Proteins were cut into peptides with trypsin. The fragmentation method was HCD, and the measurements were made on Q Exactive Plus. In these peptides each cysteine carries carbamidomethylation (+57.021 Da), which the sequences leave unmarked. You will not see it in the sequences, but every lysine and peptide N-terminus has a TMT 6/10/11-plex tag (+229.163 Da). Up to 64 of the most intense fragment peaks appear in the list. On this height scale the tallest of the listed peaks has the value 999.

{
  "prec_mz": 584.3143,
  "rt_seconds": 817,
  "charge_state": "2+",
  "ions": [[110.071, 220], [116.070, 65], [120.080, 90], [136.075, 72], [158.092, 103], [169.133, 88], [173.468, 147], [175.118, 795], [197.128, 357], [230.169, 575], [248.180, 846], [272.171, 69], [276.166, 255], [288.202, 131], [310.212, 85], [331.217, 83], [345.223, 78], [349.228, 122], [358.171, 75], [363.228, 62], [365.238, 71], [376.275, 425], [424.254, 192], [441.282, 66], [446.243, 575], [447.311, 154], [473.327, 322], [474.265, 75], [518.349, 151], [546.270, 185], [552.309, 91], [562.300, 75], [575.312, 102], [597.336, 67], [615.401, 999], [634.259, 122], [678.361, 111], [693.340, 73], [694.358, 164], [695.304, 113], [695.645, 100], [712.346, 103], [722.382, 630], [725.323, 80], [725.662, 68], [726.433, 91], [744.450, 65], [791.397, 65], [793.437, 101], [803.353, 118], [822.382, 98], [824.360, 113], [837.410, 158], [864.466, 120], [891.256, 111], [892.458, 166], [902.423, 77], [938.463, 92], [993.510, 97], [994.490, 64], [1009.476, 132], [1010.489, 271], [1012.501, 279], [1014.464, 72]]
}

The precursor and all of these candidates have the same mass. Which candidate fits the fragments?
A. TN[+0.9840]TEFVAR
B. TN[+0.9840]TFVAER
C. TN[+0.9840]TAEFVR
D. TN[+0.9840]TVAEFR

The answer is B, TN[+0.9840]TFVAER. Number of matched b and y ions: 7 for A, 9 for B, 6 for C and 6 for D.

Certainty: near certain
Matched peaks:
mz,ion
120.08,F immonium
158.09,y1-NH3
175.12,y1
230.17,whole tag
331.22,b1
358.17,y3-NH3
446.24,b2
474.27,y4
575.31,parent-H2O++
694.36,b4
722.38,y6
837.41,y7
864.47,b6
993.51,b7